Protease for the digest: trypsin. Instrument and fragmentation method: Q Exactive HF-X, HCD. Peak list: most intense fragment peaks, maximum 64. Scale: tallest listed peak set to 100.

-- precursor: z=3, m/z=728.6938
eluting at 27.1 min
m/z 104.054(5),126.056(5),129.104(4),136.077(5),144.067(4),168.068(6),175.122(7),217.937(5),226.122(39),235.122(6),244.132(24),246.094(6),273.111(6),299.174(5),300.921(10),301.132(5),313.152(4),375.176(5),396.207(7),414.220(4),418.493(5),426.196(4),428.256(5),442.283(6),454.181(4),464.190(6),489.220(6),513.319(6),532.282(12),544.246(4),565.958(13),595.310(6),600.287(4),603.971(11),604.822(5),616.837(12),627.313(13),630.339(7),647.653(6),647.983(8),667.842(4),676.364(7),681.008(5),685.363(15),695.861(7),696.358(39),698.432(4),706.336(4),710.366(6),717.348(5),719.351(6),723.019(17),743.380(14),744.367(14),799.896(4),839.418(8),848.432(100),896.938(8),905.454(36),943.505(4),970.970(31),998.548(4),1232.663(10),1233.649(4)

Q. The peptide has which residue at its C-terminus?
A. Arginine, symbol R.

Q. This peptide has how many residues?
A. It has 22 residues.

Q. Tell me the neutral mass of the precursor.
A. Subtract 1.00728 from the m/z and multiply the result by 3: 2183.060 Da.

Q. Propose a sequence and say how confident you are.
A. GSVMNPNDHPHGGGEGKAPIGR [99%]

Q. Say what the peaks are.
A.
immonium M 104.05
y1 175.12
b3-H2O 226.12
HP internal 235.12
b3 244.13
MN internal 246.09
b4 375.18
y4 442.28
b5 489.22
y5 513.32
y13^2+ 616.84
y19^3+ 647.65
y19^3+ 13C 647.98
y14-H2O^2+ 676.36
y14^2+ 685.36
y7 698.43
precursor-NH3^3+ 723.02
y16^2+ 799.90
y17-H2O^2+ 839.42
y17^2+ 848.43
y18-NH3^2+ 896.94
y18^2+ 905.45
y19^2+ 970.97
y11 998.55
y13 1232.66